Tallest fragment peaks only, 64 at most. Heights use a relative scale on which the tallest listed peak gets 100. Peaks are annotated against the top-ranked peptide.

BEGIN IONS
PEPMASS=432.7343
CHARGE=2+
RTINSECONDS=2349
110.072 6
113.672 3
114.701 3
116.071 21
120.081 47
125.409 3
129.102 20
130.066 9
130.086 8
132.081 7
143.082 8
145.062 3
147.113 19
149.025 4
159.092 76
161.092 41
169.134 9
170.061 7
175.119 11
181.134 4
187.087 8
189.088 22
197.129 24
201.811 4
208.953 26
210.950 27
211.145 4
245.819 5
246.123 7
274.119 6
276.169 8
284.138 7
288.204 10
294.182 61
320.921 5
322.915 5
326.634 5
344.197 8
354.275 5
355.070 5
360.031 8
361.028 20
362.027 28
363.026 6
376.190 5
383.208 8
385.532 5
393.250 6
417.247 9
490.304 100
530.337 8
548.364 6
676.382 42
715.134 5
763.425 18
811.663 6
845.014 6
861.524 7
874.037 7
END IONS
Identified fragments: 490.304 = y4, 159.092 = W immonium, 294.182 = y2, 120.081 = F immonium, 676.382 = y5, 161.092 = a2, 197.129 = internal PV, 189.088 = b2, 129.102 = y1-18, 147.113 = y1, 169.134 = internal PV-28, 383.208 = internal WPV, 344.197 = internal PVF, 130.086 = y1-17, 276.169 = y2-18, 246.123 = internal SW-28, 284.138 = internal WP, 393.250 = y3, 274.119 = internal SW
Sequence: TSWPVFK (0.99)
Modifications: none | Chemical formula: C43H61N9O10 | Theoretical neutral mass: 863.4541 Da | Precursor error: -0.1 ppm | Share of listed intensity explained: 60% | Protein's organism: Homo sapiens | Measured neutral mass: 863.454 Da

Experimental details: The sample derives from Homo sapiens. Fragmentation used: HCD.